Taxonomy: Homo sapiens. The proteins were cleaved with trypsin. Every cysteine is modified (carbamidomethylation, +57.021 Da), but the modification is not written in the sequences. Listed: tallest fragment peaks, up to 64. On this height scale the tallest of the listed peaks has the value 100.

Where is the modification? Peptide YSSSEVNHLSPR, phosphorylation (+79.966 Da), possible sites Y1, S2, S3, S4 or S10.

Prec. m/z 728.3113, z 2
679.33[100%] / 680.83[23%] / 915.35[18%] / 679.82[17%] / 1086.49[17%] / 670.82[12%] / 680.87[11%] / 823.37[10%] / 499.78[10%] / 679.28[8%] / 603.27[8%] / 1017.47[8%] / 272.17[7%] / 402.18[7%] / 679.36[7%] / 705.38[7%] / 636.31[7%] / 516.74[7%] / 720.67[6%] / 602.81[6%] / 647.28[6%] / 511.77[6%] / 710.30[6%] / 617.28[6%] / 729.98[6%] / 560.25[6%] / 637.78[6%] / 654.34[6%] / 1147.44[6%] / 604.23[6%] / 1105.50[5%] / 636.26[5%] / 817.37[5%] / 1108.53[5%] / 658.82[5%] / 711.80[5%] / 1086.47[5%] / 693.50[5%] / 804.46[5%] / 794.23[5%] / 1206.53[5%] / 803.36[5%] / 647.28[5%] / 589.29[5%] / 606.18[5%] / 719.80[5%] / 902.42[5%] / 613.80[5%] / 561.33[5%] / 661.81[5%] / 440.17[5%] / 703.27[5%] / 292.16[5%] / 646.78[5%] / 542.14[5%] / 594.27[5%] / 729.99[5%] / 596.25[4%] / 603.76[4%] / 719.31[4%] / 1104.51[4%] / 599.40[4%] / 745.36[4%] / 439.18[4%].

Assigned site S10: YSSSEVNHLS[+79.9663]PR. S10 accounts for y6++ at 402.18, y6 at 803.36 and b9 at 1017.47, which S4 cannot do. S10, not S3, is consistent with y6++ at 402.18, y6 at 803.36 and b9 at 1017.47. Evidence: y6++ at 402.18, y10++ at 603.27 and b9 at 1017.47. Fits S10. Does not fit S2.

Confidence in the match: high
Assigned peaks: 272.17 = y2; 402.18 = y6++; 439.18 = y3; 594.27 = y10-H2O++; 603.27 = y10++; 637.78 = y11-H2O++; 646.78 = y11++; 647.28 = y11++ iso1; 679.33 = parent-H3PO4++; 705.38 = y6-H3PO4; 719.31 = parent-H2O++; 719.80 = parent-NH3++; 803.36 = y6; 804.46 = y7-H3PO4; 902.42 = y7; 1017.47 = b9; 1086.49 = b10-H3PO4